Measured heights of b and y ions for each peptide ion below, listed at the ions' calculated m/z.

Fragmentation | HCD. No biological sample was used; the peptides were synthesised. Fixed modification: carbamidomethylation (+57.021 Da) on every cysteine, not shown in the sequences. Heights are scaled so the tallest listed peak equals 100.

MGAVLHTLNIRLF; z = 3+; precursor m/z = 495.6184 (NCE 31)
(189.0692 17.00)[b2+] (260.1064 8.00)[b3+] (507.2982 33.01)[y8++]
(548.3555 4.00)[y4+] (563.8402 11.00)[y9++] (613.3744 8.00)[y10++]
(648.8929 12.00)[y11++] (662.3984 20.00)[y5+] (677.4037 100.00)[y12++]
(775.4825 20.00)[y6+] (876.5302 46.00)[y7+] (1013.5891 27.00)[y8+]
(1126.6731 6.00)[y9+]

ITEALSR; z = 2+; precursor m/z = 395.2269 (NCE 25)
(175.1190 3.00)[y1+] (215.1390 26.00)[b2+] (262.1510 6.00)[y2+]
(338.6848 6.00)[y6++] (344.1816 1.00)[b3+] (375.2350 9.00)[y3+]
(415.2187 2.00)[b4+] (446.2722 32.01)[y4+] (575.3148 100.00)[y5+]
(676.3624 79.98)[y6+]

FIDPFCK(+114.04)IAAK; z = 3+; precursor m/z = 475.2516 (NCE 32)
(147.1128 29.00)[y1+] (218.1499 32.01)[y2+] (261.1598 21.00)[b2+]
(289.1870 37.99)[y3+] (376.1867 23.00)[b3+] (402.2711 30.00)[y4+]
(402.7234 5.00)[y6++] (473.2395 9.00)[b4+] (476.2577 12.00)[y7++]
(524.7841 100.00)[y8++] (582.2975 17.00)[y9++] (620.3079 3.00)[b5+]
(644.4090 29.00)[y5+] (780.3385 1.00)[b6+] (804.4396 46.00)[y6+]
(951.5081 26.00)[y7+] (1048.5608 7.00)[y8+] (1163.5878 1.00)[y9+]

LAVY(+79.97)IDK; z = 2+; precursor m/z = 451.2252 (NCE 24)
(147.1128 3.00)[y1+] (185.1284 39.99)[b2+] (262.1397 3.00)[y2+]
(284.1969 3.00)[b3+] (359.1646 15.00)[y5++] (375.2238 5.00)[y3+]
(394.6831 6.00)[y6++] (527.2265 3.00)[b4+] (618.2535 27.00)[y4+]
(717.3219 100.00)[y5+] (755.3375 1.00)[b6+] (788.3590 62.01)[y6+]

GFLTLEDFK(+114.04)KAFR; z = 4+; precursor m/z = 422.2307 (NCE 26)
(175.1190 3.00)[y1+] (205.0972 22.00)[b2+] (318.1812 5.00)[b3+]
(393.2245 6.00)[y3+] (419.2289 5.00)[b4+] (423.2313 7.00)[y9+++]
(455.7665 10.00)[y6++] (456.9138 11.00)[y10+++] (494.6086 11.00)[y11+++]
(513.2800 33.01)[y7++] (521.3195 4.00)[y4+] (577.8013 81.01)[y8++]
(634.3433 100.00)[y9++] (684.8671 56.01)[y10++] (763.4573 4.00)[y5+]

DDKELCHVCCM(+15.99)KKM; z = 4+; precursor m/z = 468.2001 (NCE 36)
(150.0583 100.00)[y1+] (231.0612 30.00)[b2+] (277.1455 2.00)[y4++]
(278.1533 42.99)[y2+] (357.1608 2.00)[y5++] (359.1561 13.00)[b3+]
(370.4956 14.00)[y8+++] (406.2483 13.00)[y3+] (423.8392 10.00)[y9+++]
(437.1761 29.00)[y6++] (449.6898 27.00)[b7++] (461.5338 16.00)[y10+++]
(486.7103 34.01)[y7++] (488.1987 37.01)[b4+] (499.2240 27.00)[b8++]
(504.5480 8.00)[y11+++] (547.2463 33.01)[y12+++] (555.2397 40.99)[y8++]
(574.2473 14.00)[b13+++] (579.2393 11.00)[b9++] (585.5887 12.00)[y13+++]
(601.2828 21.00)[b5+] (635.2551 17.00)[y9++] (691.7971 11.00)[y10++]
(713.3143 4.00)[y5+] (756.3184 11.00)[y11++] (761.3134 10.00)[b6+]
(873.3450 6.00)[y6+] (898.3723 4.00)[b7+] (997.4407 2.00)[b8+]

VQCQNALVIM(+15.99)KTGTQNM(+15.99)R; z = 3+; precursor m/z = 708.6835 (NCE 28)
(228.1343 39.99)[b2+] (388.1649 8.00)[b3+] (436.1973 1.00)[y3+]
(476.2375 3.00)[y8++] (516.2235 1.00)[b4+] (549.7552 6.00)[y9++]
(606.2972 13.00)[y10++] (655.8314 11.00)[y11++] (701.3035 1.00)[b6+]
(712.3734 12.00)[y12++] (722.3250 9.00)[y6+] (747.8920 9.00)[y13++]
(804.9135 17.00)[y14++] (814.3876 1.00)[b7+] (823.3727 9.00)[y7+]
(868.9427 18.01)[y15++] (913.4560 2.00)[b8+] (948.9581 100.00)[y16++]
(951.4677 5.00)[y8+] (1012.9874 3.00)[y17++] (1098.5031 4.00)[y9+]
(1173.5754 3.00)[b10+] (1211.5872 3.00)[y10+] (1310.6555 1.00)[y11+]

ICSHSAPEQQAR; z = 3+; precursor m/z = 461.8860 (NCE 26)
(175.1190 8.00)[y1+] (246.1561 8.00)[y2+] (249.6101 10.00)[b4++]
(251.6402 4.00)[y4++] (274.1220 9.00)[b2+] (293.1261 21.00)[b5++]
(328.6447 18.99)[b6++] (364.6879 98.00)[y6++] (374.2146 33.01)[y3+]
(400.2065 4.00)[y7++] (441.6924 8.00)[b8++] (498.2129 9.00)[b4+]
(502.2732 58.98)[y4+] (512.2520 25.00)[y9++] (555.7679 22.00)[y10++]
(585.2449 10.00)[b5+] (631.3158 31.01)[y5+] (635.7833 91.02)[y11++]
(656.2820 38.99)[b6+] (728.3686 100.00)[y6+] (799.4057 14.00)[y7+]
(882.3774 12.00)[b8+] (886.4377 20.00)[y8+]

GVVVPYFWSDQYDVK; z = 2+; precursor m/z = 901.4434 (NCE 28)
(147.1128 2.00)[y1+] (157.0972 9.00)[b2+] (246.1812 4.00)[y2+]
(256.1656 100.00)[b3+] (355.2340 14.00)[b4+] (361.2082 2.00)[y3+]
(524.2715 2.00)[y4+] (594.2720 2.00)[y9++] (652.3301 5.00)[y5+]
(724.3301 34.01)[y11++] (762.4185 1.00)[b7+] (767.3570 3.00)[y6+]
(773.8643 9.00)[y12++] (854.3890 9.00)[y7+] (1040.4684 11.00)[y8+]
(1187.5367 10.00)[y9+] (1350.6001 4.00)[y10+] (1447.6528 60.01)[y11+]
(1546.7213 3.00)[y12+]